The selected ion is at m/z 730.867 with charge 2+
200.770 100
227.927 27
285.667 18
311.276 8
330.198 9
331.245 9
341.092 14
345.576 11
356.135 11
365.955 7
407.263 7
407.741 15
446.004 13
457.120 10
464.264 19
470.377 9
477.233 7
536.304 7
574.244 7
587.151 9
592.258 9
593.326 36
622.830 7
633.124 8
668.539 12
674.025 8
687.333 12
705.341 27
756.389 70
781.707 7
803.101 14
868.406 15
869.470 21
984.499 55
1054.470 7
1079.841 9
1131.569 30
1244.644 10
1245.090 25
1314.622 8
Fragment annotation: [(407.26, "y3"), (477.23, "b4"), (536.30, "y4"), (574.24, "b5-H2O"), (592.26, "b5"), (593.33, "y5"), (622.83, "y10(2+)"), (687.33, "b6-H2O"), (705.34, "b6"), (756.39, "y6"), (868.41, "b7"), (869.47, "y7"), (984.50, "y8"), (1054.47, "b9"), (1131.57, "y9"), (1244.64, "y10"), (1314.62, "b11")]
Possible identities:
* TDLFN(deam)IYGEFLK (prob. 0.99)
Modifications: deamidation on N5
Chemical formula: C70H101N13O21
Calculated mass: 1459.7235 Da
Organism: Bombyx mori
Observed mass: 1459.719 Da

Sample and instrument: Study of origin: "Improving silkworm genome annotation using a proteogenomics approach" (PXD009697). The sample comes from Bombyx mori. Digestion protease: trypsin. The experiment used LTQ Orbitrap as its mass spectrometer.